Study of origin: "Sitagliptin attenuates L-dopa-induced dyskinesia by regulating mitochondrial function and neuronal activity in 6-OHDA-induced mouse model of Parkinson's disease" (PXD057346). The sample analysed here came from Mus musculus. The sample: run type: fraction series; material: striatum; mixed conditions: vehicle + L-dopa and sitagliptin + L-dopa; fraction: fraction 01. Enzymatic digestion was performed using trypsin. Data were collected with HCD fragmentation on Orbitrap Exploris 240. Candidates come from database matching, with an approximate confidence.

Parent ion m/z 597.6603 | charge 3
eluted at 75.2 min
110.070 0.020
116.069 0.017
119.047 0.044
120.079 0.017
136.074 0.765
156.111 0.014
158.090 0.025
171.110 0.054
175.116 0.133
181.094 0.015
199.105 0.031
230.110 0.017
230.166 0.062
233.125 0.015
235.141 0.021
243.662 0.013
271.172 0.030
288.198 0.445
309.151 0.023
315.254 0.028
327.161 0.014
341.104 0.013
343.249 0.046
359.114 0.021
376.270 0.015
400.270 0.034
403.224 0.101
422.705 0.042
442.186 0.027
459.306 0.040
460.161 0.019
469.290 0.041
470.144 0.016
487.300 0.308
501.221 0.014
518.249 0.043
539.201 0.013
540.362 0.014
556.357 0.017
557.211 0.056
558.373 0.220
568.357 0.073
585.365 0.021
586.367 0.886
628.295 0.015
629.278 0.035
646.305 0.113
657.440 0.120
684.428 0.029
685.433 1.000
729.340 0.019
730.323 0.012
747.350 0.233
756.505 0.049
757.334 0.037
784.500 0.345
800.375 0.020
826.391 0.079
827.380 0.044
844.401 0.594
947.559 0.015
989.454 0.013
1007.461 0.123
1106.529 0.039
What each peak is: 136.074: immonium Y; 158.090: y1-NH3; 171.110: internal PT-CO; 175.116: y1; 181.094: internal PT-H2O; 199.105: internal PT; 230.110: internal TQ; 230.166: intact tag; 271.172: y2-NH3; 288.198: y2; 309.151: internal PTQ-H2O; 315.254: a1; 327.161: internal PTQ; 343.249: b1; 359.114: internal QDD; 400.270: b2; 403.224: y3; 422.705: y7²⁺; 442.186: internal PTQD; 459.306: a3; 460.161: internal TQDD; 469.290: b3-H2O; 487.300: b3; 501.221: y4-NH3; 518.249: y4; 557.211: internal PTQDD; 558.373: a4; 568.357: b4-H2O; 586.367: b4; 628.295: y5-H2O; 629.278: y5-NH3; 646.305: y5; 657.440: a5; 685.433: b5; 729.340: y6-H2O; 730.323: y6-NH3; 747.350: y6; 756.505: a6; 784.500: b6; 826.391: y7-H2O; 827.380: y7-NH3; 844.401: y7; 947.559: b7; 989.454: y8-H2O; 1007.461: y8; 1106.529: y9
Candidates:
#1 [TMT6plex]-IGSVVVYPTQDDLR, very high, 99%
Mods: a TMT 6/10/11-plex tag on the N-terminus | Chemical formula: C77[13C]4H132N19[15N]O25 | Calculated mass: 1789.9777 Da | Share of listed intensity explained: 95% | Backbone bonds with an ion: 13 of 13 | From protein: Transmembrane protein 132B (Tmem132b, F7BAB2) | Observed mass: 1789.959 Da | Order taken from the database: none